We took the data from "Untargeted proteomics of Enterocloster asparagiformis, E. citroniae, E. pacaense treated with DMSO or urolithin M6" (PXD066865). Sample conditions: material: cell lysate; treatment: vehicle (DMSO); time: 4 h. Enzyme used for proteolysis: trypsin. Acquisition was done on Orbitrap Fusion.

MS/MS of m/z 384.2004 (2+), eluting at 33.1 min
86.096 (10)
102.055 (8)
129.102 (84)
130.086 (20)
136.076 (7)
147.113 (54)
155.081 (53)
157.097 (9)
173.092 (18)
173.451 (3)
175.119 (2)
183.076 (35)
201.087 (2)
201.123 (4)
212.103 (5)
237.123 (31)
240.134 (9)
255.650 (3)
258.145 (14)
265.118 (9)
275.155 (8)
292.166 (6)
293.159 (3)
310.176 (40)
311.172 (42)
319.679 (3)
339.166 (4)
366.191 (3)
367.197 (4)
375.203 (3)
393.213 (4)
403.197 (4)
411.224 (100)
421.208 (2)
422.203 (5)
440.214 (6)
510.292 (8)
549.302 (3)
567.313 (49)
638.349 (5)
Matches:
* EAGVTYK | 0.99
Mods: none; Elemental formula: C34H54N8O12; Precursor mass error: +0.2 ppm; Bonds covered: 6 of 6; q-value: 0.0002
Peak assignments:
102.055  a_1
129.102  y_1-H2O
130.086  y_1-NH3
136.076  Y immonium
147.113  y_1
157.097  int. GV
173.092  a_2
183.076  b_2-H2O
201.087  b_2
201.123  int. VT
237.123  int. TY-CO
240.134  int. GVT-H2O
255.650  y_4++
258.145  int. GVT
265.118  int. TY
275.155  y_5-H2O++
292.166  y_2-H2O
310.176  y_2
319.679  y_6++
339.166  b_4-H2O
393.213  y_3-H2O
411.224  y_3
421.208  int. GVTY
440.214  b_5-H2O
510.292  y_4
549.302  y_5-H2O
567.313  y_5
638.349  y_6